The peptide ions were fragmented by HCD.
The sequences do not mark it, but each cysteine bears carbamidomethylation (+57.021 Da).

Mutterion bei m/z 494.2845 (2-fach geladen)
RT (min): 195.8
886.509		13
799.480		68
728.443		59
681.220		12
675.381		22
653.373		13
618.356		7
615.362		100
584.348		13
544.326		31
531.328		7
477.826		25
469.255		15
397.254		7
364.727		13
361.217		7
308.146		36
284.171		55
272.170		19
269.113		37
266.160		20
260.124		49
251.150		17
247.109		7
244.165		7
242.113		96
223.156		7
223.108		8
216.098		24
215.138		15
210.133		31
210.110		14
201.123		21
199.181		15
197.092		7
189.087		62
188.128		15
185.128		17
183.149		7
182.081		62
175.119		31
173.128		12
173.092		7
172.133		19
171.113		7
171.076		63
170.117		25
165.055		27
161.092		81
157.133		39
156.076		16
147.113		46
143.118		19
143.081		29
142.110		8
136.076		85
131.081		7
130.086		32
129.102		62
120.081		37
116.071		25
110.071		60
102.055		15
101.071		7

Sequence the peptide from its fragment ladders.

The 2+ precursor at m/z 494.2845 corresponds to a neutral mass of 986.554 Da.

y series, C-terminal end first, starting from the mass of water plus a proton (19.018):
y1 147.113: +128.095 = K
y2 284.171: +137.058 = H
y3 397.254: +113.083 = L/I
y4 544.326: +147.072 = F
y5 615.362: +71.036 = A
y6 728.443: +113.081 = L/I
y7 799.480: +71.037 = A
y8 886.509: +87.029 = S
Remaining mass between the last y ion and MH+: 101.05 = T

b ions: N-terminus first, starting mass one proton (1.007):
b2 189.087: +188.080 = a gap consistent with G + M, or S + T
b3 260.124: +71.037 = A

Spectrum assigned to TSAIAFLHK (calc. 986.555 Da). The steps do not tell L from I, so the letters chosen there are not shown by the ladders.

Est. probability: 99%
Interpreted peaks: imm(H) = 110.07, imm(F) = 120.08, y1-H2O = 129.10, y1-NH3 = 130.09, y1 = 147.11, AI-CO internal = 157.13, a2 = 161.09, b2-H2O = 171.08, AI internal = 185.13, b2 = 189.09, LH-CO internal = 223.16, b3-H2O = 242.11, LH internal = 251.15, b3 = 260.12, y2-H2O = 266.16, y2 = 284.17, y6++ = 364.73, y3 = 397.25, AFLH internal = 469.26, y4 = 544.33, y5 = 615.36, y6 = 728.44, y7 = 799.48, y8 = 886.51